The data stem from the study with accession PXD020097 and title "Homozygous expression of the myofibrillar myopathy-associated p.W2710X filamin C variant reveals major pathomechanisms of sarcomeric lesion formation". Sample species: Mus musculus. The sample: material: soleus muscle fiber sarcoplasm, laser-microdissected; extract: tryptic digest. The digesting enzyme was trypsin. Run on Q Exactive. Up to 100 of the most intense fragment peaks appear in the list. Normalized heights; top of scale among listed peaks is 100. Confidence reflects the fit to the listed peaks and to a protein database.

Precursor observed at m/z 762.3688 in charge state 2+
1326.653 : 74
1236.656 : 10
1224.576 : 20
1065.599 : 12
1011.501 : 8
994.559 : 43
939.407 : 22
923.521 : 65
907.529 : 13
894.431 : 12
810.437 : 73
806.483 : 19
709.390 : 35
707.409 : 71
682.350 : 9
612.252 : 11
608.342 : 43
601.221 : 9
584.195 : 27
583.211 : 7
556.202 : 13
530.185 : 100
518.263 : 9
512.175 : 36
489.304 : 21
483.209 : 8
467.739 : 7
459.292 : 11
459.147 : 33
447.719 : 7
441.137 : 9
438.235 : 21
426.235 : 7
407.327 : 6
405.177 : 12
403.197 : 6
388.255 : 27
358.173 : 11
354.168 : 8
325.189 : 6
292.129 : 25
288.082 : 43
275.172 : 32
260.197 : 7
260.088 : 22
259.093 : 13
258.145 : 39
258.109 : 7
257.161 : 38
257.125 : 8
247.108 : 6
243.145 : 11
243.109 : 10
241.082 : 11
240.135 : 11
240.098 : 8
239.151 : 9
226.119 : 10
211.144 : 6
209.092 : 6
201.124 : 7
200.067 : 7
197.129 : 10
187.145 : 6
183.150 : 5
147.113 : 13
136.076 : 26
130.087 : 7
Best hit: [Carbamidomethyl]-DDGNAAITGYTIQK
Conf.: doubtful
Other possibilities: DD[Carbamidomethyl]GNAAITGYTIQK (doubtful); D[Carbamidomethyl]DGNAAITGYTIQK (doubtful)
Neutral mass: 1522.723 Da
Assigned peaks (best match): 130.087 y1-NH3 | 136.076 imm(Y) | 147.113 y1 | 243.109 internal GNA | 257.125 internal NAA | 257.161 y2-H2O | 258.145 y2-NH3 | 260.088 a2 | 275.172 y2 | 288.082 b2 | 388.255 y3 | 441.137 b4-H2O | 459.147 b4 | 489.304 y4 | 512.175 b5-H2O | 530.185 b5 | 583.211 b6-H2O | 584.195 b6-NH3 | 601.221 b6 | 709.390 y6 | 810.437 y7 | 923.521 y8 | 994.559 y9 | 1065.599 y10 | 1236.656 y12